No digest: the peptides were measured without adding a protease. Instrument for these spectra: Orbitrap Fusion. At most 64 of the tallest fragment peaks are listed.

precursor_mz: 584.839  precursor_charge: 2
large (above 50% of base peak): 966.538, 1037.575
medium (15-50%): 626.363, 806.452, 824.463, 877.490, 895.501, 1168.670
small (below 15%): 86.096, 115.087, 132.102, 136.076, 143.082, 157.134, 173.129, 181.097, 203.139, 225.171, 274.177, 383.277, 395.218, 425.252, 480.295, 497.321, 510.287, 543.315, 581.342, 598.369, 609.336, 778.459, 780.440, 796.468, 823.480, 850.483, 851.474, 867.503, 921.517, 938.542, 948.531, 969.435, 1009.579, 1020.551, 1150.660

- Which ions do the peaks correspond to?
  132.102 = y1; 203.139 = y2; 274.177 = y3; 543.315 = y6; 383.277 = b3; 497.321 = b4; 626.363 = b5; 824.463 = b7; 895.501 = b8; 966.538 = b9; 1037.575 = b10; 480.295 = b4-NH3; 609.336 = b5-NH3; 806.452 = b7-H2O; 877.490 = b8-H2O; 948.531 = b9-H2O; 1020.551 = b10-NH3; 510.287 = b10-H2O++; 598.369 = a5; 796.468 = a7; 867.503 = a8; 938.542 = a9; 1009.579 = a10; 1168.670 = precursor; 115.087 = internal AA-CO; 143.082 = internal AA; 86.096 = imm(L/I)

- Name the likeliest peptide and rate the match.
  {"RIINEPTAAAI": "near certain, 99%"}

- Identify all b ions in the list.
  b3, b4, b5, b7, b8, b9 and b10.

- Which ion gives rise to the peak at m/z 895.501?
  That's b8 at m/z 895.501, in other words the first 8 residues (RIINEPTA), charge 1+.